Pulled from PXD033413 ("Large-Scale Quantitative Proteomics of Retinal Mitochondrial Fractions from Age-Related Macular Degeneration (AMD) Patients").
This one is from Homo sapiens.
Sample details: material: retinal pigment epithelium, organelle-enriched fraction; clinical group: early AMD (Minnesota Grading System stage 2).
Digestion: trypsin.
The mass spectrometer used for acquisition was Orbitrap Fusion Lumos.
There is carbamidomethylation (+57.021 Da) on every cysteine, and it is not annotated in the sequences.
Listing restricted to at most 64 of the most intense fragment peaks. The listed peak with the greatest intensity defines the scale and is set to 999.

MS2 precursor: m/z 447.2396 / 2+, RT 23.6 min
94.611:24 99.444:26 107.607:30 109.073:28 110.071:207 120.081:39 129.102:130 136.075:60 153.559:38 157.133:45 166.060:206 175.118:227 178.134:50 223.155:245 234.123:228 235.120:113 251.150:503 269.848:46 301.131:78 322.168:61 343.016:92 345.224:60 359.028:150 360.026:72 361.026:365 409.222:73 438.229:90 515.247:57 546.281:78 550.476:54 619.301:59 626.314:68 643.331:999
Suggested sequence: LHPHFSR
Posterior probability: 95%
Runners-up: none in contention
Mods: none
Formula: C41H60N14O9
Theoretical neutral mass: 892.4668 Da
Mass error: -2.4 ppm
Explained intensity: 59%
Cleavages seen: 4 of 6
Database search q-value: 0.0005
Peaks accounted for: 175.118 y1+ | 409.222 y3+ | 546.281 y4+ | 643.331 y5+ | 322.168 y5++ | 251.150 b2+ | 626.314 y5-NH3+ | 223.155 a2+ | 438.229 prec-H2O++ | 235.120 internal-HP | 110.071 immonium H | 120.081 immonium F